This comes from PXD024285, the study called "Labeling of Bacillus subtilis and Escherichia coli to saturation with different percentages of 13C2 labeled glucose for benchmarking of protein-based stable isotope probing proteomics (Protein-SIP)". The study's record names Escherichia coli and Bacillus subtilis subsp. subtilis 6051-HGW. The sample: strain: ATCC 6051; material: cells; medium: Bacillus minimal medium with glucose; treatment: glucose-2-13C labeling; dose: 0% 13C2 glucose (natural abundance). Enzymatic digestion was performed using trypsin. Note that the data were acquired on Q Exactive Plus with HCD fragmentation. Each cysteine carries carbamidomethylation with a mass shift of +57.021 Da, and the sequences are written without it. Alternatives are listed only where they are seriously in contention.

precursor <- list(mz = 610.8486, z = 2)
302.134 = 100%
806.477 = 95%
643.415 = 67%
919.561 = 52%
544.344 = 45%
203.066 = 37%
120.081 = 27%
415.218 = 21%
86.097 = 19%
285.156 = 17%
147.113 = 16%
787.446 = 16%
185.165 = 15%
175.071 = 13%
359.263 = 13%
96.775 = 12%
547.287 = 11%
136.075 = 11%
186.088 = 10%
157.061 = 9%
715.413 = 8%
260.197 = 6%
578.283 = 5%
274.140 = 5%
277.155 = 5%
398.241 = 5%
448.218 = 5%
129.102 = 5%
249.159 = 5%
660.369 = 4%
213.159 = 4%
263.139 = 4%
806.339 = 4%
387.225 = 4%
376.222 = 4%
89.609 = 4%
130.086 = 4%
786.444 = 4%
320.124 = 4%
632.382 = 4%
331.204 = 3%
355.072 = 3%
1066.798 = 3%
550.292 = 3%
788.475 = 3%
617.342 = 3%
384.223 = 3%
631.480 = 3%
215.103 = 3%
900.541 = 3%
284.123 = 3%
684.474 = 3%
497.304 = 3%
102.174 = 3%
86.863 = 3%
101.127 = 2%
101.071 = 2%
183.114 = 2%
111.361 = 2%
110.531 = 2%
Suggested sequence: SDVLYVGQVLK (near certain)
Modifications: none
Calculated mass: 1219.6812 Da
Error: +1.2 ppm
Explained intensity: 80%
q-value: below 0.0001
Precursor neutral mass: 1219.683 Da
Order not fixed by the main ion series: S1-D2, G7-Q8
Matched peaks: immonium L/I 86.097, immonium Q 101.071, y1-H2O 129.102, y1-NH3 130.086, immonium Y 136.075, y1 147.113, a2 175.071, internal VL-CO 185.165, internal GQ 186.088, b2 203.066, internal VL 213.159, internal DV 215.103, internal LY-CO 249.159, y2 260.197, internal YV 263.139, a3 274.140, internal LY 277.155, b3-H2O 284.123, internal VGQ 285.156, b3 302.134, y3 359.263, internal VLY 376.222, internal VGQV 384.223, a4 387.225, internal GQVL 398.241, b4 415.218, internal YVGQ 448.218, y5 544.344, b5 578.283, y6 643.415, y7 806.477, y8 919.561